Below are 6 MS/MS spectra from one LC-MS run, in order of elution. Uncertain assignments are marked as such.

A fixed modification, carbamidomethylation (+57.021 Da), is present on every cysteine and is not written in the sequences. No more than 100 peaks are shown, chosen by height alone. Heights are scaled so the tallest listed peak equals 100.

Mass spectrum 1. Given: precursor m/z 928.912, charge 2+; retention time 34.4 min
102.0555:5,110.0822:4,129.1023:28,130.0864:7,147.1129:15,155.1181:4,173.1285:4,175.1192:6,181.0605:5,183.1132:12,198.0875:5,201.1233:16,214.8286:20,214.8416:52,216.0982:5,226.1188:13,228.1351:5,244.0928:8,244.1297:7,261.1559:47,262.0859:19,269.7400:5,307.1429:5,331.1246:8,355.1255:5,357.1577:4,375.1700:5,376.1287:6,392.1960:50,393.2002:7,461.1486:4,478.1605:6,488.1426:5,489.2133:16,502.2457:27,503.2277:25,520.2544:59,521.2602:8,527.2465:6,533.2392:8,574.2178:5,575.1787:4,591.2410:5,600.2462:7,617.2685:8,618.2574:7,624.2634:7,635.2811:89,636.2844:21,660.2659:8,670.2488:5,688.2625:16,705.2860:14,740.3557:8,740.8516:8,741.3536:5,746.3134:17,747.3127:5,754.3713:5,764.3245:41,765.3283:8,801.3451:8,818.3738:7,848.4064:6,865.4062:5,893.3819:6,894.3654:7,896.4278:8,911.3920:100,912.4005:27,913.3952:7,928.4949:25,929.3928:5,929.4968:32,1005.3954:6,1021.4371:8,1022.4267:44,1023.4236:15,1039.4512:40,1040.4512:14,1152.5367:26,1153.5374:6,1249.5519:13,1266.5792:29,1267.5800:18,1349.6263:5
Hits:
1. ISENM[+15.9949]NLQFEN[+0.9840]QMNK (confident, 99%)
Intensity explained: 77%
Cleavages seen: 11 of 14
Measured neutral mass: 1855.809 Da
Order taken from the database: I1-S2, E3-M5
What each peak is: 147.1129 (y1 +K) | 261.1559 (y2 +N) | 392.1960 (y3 +M) | 520.2544 (y4 +Q) | 635.2811 (y5 +N[+0.9840]) | 764.3245 (y6 +E) | 911.3920 (y7 +F) | 1039.4512 (y8 +Q) | 1152.5367 (y9 +L) | 1266.5792 (y10 +N) | 201.1233 (b2 +IS) | 591.2410 (b5 +ENM[+15.9949]) | 705.2860 (b6 +N) | 818.3738 (b7 +L) | 129.1023 (y1-H2O) | 130.0864 (y1-NH3) | 244.1297 (y2-NH3) | 375.1700 (y3-NH3) | 502.2457 (y4-H2O) | 503.2277 (y4-NH3) | 618.2574 (y5-NH3) | 746.3134 (y6-H2O) | 893.3819 (y7-H2O) | 894.3654 (y7-NH3) | 1021.4371 (y8-H2O) | 1022.4267 (y8-NH3) | 1249.5519 (y10-NH3) | 183.1132 (b2-H2O) | 527.2465 (b5-CH4SO) | 574.2178 (b5-NH3) | 688.2625 (b6-NH3) | 754.3713 (b7-CH4SO) | 801.3451 (b7-NH3) | 173.1285 (a2) | 216.0982 (internal EN-CO) | 228.1351 (internal NL) | 244.0928 (internal EN) | 262.0859 (internal NM[+15.9949]) | 331.1246 (internal SEN) | 376.1287 (internal NM[+15.9949]N) | 478.1605 (internal SENM[+15.9949]) | 489.2133 (internal NM[+15.9949]NL) | 102.0555 (imm E) | 393.2002 (y3 13C) | 521.2602 (y4 13C) | 636.2844 (y5 13C) | 747.3127 (y6-H2O 13C) | 765.3283 (y6 13C) | 912.4005 (y7 13C) | 1023.4236 (y8-NH3 13C) | 1040.4512 (y8 13C) | 1153.5374 (y9 13C) | 1267.5800 (y10 13C)

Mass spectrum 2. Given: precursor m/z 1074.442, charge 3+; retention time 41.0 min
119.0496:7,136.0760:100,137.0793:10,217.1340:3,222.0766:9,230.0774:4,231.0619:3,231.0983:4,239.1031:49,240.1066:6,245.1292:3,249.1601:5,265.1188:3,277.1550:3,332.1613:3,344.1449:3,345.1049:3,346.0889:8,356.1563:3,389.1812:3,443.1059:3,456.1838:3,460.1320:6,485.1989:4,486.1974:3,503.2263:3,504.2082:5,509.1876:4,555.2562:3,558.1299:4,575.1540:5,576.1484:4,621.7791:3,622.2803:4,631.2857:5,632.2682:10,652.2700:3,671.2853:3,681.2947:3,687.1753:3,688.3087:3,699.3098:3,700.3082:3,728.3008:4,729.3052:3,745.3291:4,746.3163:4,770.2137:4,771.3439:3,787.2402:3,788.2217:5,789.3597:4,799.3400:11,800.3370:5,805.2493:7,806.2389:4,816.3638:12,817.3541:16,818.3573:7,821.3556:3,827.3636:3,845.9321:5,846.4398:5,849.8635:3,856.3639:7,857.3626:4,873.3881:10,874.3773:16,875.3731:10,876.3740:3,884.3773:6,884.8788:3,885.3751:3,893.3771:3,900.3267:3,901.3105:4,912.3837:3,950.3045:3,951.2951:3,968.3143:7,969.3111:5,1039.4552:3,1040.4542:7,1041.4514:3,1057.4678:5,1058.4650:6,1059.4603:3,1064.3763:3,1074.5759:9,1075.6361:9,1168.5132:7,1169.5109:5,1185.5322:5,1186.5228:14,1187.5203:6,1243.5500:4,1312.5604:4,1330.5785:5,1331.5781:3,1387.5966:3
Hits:
1. FPSGN[+0.9840]QGGAGPSQGSGGGTGGSVYTEDNDDDLYG (leaning, 70%)
2. FPSGNQ[+0.9840]GGAGPSQGSGGGTGGSVYTEDNDDDLYG (doubtful, 10%)
Too few site-determining ions to place the modification firmly.
Measured neutral mass: 3220.304 Da
What each peak is, taking the likeliest candidate: 239.1031 (y2 +YG) | 245.1292 (b2 +FP) | 332.1613 (b3 +S) | 389.1812 (b4 +G) | 504.2082 (b5 +N[+0.9840]) | 632.2682 (b6 +Q) | 746.3163 (b8 +GG) | 817.3541 (b9 +A) | 874.3773 (b10 +G) | 1058.4650 (b12 +PS) | 1186.5228 (b13 +Q) | 1243.5500 (b14 +G) | 1330.5785 (b15 +S) | 1387.5966 (b16 +G) | 671.2853 (b7-H2O) | 728.3008 (b8-H2O) | 799.3400 (b9-H2O) | 856.3639 (b10-H2O) | 1040.4542 (b12-H2O) | 1168.5132 (b13-H2O) | 1312.5604 (b15-H2O) | 217.1340 (a2) | 789.3597 (a9) | 230.0774 (internal DN) | 231.0619 (internal DD) | 231.0983 (internal TE) | 249.1601 (internal LY-CO) | 265.1188 (internal YT) | 277.1550 (internal LY) | 344.1449 (internal DDL) | 345.1049 (internal DND) | 346.0889 (internal DDD) | 460.1320 (internal DNDD) | 485.1989 (internal PSGN[+0.9840]Q) | 509.1876 (internal YTED) | 136.0760 (imm Y) | 137.0793 (imm Y 13C) | 240.1066 (y2 13C) | 486.1974 (internal PSGN[+0.9840]Q 13C) | 729.3052 (b8-H2O 13C) | 800.3370 (b9-H2O 13C) | 818.3573 (b9 13C) | 857.3626 (b10-H2O 13C) | 875.3731 (b10 13C) | 876.3740 (b10 13C2) | 1041.4514 (b12-H2O 13C) | 1059.4603 (b12 13C) | 1169.5109 (b13-H2O 13C) | 1187.5203 (b13 13C) | 1331.5781 (b15 13C)

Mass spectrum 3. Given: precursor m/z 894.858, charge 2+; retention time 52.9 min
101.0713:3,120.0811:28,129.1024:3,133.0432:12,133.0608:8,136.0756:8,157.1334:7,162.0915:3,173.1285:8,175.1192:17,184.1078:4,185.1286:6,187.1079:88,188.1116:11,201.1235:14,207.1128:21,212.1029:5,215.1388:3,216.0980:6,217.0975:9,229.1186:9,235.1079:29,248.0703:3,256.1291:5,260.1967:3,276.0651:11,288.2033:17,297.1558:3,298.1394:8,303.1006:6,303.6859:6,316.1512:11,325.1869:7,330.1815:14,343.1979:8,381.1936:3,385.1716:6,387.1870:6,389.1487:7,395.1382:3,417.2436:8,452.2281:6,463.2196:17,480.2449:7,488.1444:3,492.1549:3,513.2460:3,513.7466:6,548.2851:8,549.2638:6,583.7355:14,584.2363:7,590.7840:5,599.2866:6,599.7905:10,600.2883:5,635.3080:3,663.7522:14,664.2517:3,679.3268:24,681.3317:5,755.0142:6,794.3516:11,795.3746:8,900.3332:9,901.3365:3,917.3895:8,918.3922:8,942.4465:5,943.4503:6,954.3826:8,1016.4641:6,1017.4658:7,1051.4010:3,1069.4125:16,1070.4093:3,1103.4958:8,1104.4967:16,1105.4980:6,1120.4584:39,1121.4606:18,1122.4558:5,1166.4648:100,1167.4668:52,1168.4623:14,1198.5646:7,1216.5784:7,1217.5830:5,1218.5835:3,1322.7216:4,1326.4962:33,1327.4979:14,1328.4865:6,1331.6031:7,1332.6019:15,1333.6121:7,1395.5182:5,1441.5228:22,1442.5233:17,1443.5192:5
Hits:
1. FSLDCPS[+27.9949]CDMMELR (fairly confident, 90%)
Intensity explained: 55%
Cleavages seen: 12 of 13
Measured neutral mass: 1787.701 Da
Order taken from the database: F1-S2
What each peak is: 175.1192 (y1 +R) | 288.2033 (y2 +L) | 417.2436 (y3 +E) | 548.2851 (y4 +M) | 679.3268 (y5 +M) | 794.3516 (y6 +D) | 954.3826 (y7 +C) | 1069.4125 (y8 +S[+27.9949]) | 1166.4648 (y9 +P) | 583.7355 (y9(2+)) | 1326.4962 (y10 +C) | 663.7522 (y10(2+)) | 1441.5228 (y11 +D) | 235.1079 (b2 +FS) | 463.2196 (b4 +LD) | 1051.4010 (y8-H2O) | 217.0975 (b2-H2O) | 330.1815 (b3-H2O) | 207.1128 (a2) | 173.1285 (internal SL-CO) | 201.1235 (internal SL) | 229.1186 (internal LD) | 248.0703 (internal DC-CO) | 276.0651 (internal DC) | 298.1394 (internal SLD-H2O) | 316.1512 (internal SLD) | 389.1487 (internal LDC) | 488.1444 (internal DCPS[+27.9949]) | 120.0811 (imm F) | 133.0432 (imm C(cam)) | 584.2363 (y9(2+) 13C) | 664.2517 (y10(2+) 13C) | 1070.4093 (y8 13C) | 1167.4668 (y9 13C) | 1168.4623 (y9 13C2) | 1327.4979 (y10 13C) | 1442.5233 (y11 13C) | 1443.5192 (y11 13C2)

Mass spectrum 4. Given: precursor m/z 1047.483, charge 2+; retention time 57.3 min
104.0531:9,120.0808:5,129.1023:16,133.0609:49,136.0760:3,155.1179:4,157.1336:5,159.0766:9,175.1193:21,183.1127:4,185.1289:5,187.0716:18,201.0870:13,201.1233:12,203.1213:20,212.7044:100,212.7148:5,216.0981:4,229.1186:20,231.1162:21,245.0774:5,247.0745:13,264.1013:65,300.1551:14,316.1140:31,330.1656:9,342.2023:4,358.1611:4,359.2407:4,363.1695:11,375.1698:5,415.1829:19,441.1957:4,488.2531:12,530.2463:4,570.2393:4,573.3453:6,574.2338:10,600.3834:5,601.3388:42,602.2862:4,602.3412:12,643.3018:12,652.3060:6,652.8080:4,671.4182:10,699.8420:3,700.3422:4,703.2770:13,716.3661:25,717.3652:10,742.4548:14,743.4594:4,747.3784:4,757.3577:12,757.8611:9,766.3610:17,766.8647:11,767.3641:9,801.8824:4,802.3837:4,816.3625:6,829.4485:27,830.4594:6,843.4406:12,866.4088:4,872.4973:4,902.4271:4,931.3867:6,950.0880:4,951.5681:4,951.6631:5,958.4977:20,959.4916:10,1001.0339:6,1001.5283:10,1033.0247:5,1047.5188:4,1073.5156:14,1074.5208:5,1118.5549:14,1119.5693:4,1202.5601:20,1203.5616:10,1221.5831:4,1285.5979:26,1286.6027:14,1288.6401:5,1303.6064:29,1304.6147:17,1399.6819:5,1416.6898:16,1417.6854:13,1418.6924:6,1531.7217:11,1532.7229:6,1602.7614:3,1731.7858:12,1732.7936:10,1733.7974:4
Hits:
1. KMDLIDLEDETIDAEVMN (confident, 99%)
Intensity explained: 69%
Cleavages seen: 15 of 17
Measured neutral mass: 2092.951 Da
Order taken from the database: K1-D3
What each peak is: 133.0609 (y1 +N) | 264.1013 (y2 +M) | 363.1695 (y3 +V) | 375.1698 (b3 +KMD) | 488.2531 (b4 +L) | 601.3388 (b5 +I) | 716.3661 (b6 +D) | 829.4485 (b7 +L) | 958.4977 (b8 +E) | 1073.5156 (b9 +D) | 1202.5601 (b10 +E) | 1303.6064 (b11 +T) | 652.3060 (b11(2+)) | 1416.6898 (b12 +I) | 1531.7217 (b13 +D) | 766.3610 (b13(2+)) | 1602.7614 (b14 +A) | 801.8824 (b14(2+)) | 1731.7858 (b15 +E) | 866.4088 (b15(2+)) | 247.0745 (y2-NH3) | 1285.5979 (b11-H2O) | 643.3018 (b11-H2O(2+)) | 699.8420 (b12-H2O(2+)) | 700.3422 (b12-NH3(2+)) | 757.3577 (b13-H2O(2+)) | 573.3453 (a5) | 159.0766 (internal DA-CO) | 187.0716 (internal DA) | 201.0870 (internal AE) | 201.1233 (internal DL-CO) | 203.1213 (internal VM-CO) | 229.1186 (internal DL) | 231.1162 (internal VM) | 245.0774 (internal ED) | 300.1551 (internal IDA) | 316.1140 (internal DAE) | 330.1656 (internal TID) | 342.2023 (internal DLI) | 358.1611 (internal DLE) | 415.1829 (internal DAEV) | 104.0531 (imm M) | 602.3412 (b5 13C) | 652.8080 (b11(2+) 13C) | 717.3652 (b6 13C) | 757.8611 (b13-H2O(2+) 13C) | 766.8647 (b13(2+) 13C) | 767.3641 (b13(2+) 13C2) | 802.3837 (b14(2+) 13C) | 830.4594 (b7 13C) | 1074.5208 (b9 13C) | 1203.5616 (b10 13C) | 1286.6027 (b11-H2O 13C) | 1304.6147 (b11 13C) | 1417.6854 (b12 13C) | 1418.6924 (b12 13C2) | 1532.7229 (b13 13C) | 1732.7936 (b15 13C) | 1733.7974 (b15 13C2)

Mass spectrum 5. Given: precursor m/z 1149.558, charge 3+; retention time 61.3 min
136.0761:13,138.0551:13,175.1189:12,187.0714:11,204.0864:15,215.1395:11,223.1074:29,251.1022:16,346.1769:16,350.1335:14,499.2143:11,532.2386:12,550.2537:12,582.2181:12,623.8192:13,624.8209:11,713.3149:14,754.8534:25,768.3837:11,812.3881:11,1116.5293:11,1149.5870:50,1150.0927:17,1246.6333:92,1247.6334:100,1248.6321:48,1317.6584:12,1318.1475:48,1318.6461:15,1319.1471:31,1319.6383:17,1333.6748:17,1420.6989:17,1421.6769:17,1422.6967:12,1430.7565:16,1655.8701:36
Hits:
1. SYIEGYVPSQ[+0.9840]ADVAVFEAVSSPPPADLCHALR (tentative, 40%)
Measured neutral mass: 3445.652 Da
What each peak is: 175.1189 (y1 +R) | 1246.6333 (y11) | 623.8192 (y11(2+)) | 1333.6748 (y12 +S) | 1420.6989 (y13 +S) | 1318.1475 (y25(2+)) | 251.1022 (b2 +SY) | 550.2537 (b5 +IEG) | 713.3149 (b6 +Y) | 812.3881 (b7 +V) | 346.1769 (b3-H2O) | 532.2386 (b5-H2O) | 223.1074 (a2) | 187.0714 (internal EG) | 350.1335 (internal EGY) | 136.0761 (imm Y) | 1247.6334 (y11 13C) | 1248.6321 (y11 13C2) | 1318.6461 (y25(2+) 13C) | 1319.1471 (y25(2+) 13C2) | 1319.6383 (y25(2+) 13C3)

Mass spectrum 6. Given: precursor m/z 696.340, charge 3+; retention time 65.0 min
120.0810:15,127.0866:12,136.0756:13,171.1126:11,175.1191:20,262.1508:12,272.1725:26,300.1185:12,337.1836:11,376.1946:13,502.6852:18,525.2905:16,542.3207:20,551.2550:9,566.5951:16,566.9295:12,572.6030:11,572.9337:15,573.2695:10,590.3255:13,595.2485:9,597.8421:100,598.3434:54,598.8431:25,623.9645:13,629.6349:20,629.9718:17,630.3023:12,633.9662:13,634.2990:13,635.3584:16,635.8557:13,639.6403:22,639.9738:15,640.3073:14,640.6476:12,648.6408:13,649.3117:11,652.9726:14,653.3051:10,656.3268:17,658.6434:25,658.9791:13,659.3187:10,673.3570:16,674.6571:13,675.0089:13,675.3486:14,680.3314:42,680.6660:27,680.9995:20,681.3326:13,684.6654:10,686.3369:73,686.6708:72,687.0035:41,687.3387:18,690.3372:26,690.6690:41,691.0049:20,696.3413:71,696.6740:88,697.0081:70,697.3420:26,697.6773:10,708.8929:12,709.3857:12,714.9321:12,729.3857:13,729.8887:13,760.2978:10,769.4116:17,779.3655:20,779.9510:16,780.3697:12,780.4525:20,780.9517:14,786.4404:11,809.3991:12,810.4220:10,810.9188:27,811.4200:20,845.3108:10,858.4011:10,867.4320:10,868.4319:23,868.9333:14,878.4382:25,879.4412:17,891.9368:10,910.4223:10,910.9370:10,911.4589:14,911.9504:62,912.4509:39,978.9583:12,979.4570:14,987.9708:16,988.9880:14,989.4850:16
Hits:
1. LGPSDYFGEIALLMNRPR plus a calcium ion in place of two protons (+37.947 Da), site not determined (fairly confident, 90%)
Measured neutral mass: 2085.998 Da
What each peak is: 175.1191 (y1 +R) | 272.1725 (y2 +P) | 542.3207 (y4 +NR) | 673.3570 (y5 +M) | 337.1836 (y5(2+)) | 786.4404 (y6 +L) | 635.3584 (y11(2+)) | 708.8929 (y12(2+) +F) | 910.4223 (y15(2+) +SD[+37.9469]Y) | 639.6403 (y16(3+) +P) | 658.6434 (y17(3+) +G) | 171.1126 (b2 +LG) | 525.2905 (y4-NH3) | 656.3268 (y5-NH3) | 769.4116 (y6-NH3) | 597.8421 (y10-H2O(2+)) | 858.4011 (y14-NH3(2+)) | 978.9583 (y17-NH3(2+)) | 690.3372 (parent-H2O(3+)) | 690.6690 (parent-NH3(3+)) | 696.3413 (parent(3+)) | 120.0810 (imm F) | 136.0756 (imm Y) | 598.3434 (y10-H2O(2+) 13C) | 598.8431 (y10-H2O(2+) 13C2) | 635.8557 (y11(2+) 13C) | 639.9738 (y16(3+) 13C) | 640.3073 (y16(3+) 13C2) | 640.6476 (y16(3+) 13C3) | 658.9791 (y17(3+) 13C) | 659.3187 (y17(3+) 13C2) | 691.0049 (parent-NH3(3+) 13C) | 696.6740 (parent(3+) 13C) | 697.0081 (parent(3+) 13C2) | 697.3420 (parent(3+) 13C3) | 979.4570 (y17-NH3(2+) 13C)

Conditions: Conditions of this sample: material: SDS-PAGE gel band of immunoprecipitate; treatment: immunoprecipitation with monoclonal antibody; extract: antibody pull-down, in-gel digest. The peptides result from digestion with trypsin. The fragmentation method was HCD.